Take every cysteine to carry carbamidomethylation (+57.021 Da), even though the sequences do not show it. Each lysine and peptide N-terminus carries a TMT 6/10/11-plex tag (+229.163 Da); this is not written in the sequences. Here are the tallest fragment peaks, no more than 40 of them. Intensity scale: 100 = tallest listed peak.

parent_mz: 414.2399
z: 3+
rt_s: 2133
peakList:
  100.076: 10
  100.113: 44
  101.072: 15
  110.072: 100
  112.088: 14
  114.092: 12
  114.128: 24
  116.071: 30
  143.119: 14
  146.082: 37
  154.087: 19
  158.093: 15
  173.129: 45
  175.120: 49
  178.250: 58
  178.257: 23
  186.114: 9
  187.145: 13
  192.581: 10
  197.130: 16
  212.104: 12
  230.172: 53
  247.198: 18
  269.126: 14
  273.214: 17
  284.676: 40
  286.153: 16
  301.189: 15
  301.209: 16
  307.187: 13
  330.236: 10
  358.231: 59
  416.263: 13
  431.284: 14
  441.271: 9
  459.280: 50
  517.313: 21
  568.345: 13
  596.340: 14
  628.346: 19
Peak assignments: {"Q immonium": 101.072, "H immonium": 110.072, "R-NH3 immonium": 112.088, "y1-NH3": 158.093, "y1": 175.120, "whole tag": 230.172, "y2-NH3": 286.153, "a1": 330.236, "b1": 358.231, "y3": 416.263, "a2": 431.284, "b2-H2O": 441.271, "b2": 459.280, "y4": 517.313, "a3": 568.345, "b3": 596.340, "y5-NH3": 628.346}
Proposed peptide: QTHQTIQR (99%)
Error: +7.4 ppm; Share of listed intensity explained: 49%; From protein: Leucine--tRNA ligase (leuS, B8FUR3); Precursor neutral mass: 1239.698 Da

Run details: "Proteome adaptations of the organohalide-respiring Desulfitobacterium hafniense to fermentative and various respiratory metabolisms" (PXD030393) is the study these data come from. Material from Desulfitobacterium hafniense DCB-2 was analysed. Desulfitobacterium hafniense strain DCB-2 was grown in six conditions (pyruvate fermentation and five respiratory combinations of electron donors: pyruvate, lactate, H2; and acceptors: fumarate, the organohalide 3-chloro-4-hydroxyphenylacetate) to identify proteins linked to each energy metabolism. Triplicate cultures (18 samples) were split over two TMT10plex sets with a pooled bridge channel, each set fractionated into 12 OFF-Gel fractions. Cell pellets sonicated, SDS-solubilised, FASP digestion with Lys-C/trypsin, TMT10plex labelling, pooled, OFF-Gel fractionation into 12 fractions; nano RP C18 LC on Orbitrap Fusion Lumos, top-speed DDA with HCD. Experimental condition: strain: DCB-2; material: cells; extract: OFF-Gel peptide fraction; fraction: 12. Protein digestion was performed with trypsin. Tandem mass spectra were obtained on Orbitrap Fusion Lumos by means of HCD fragmentation.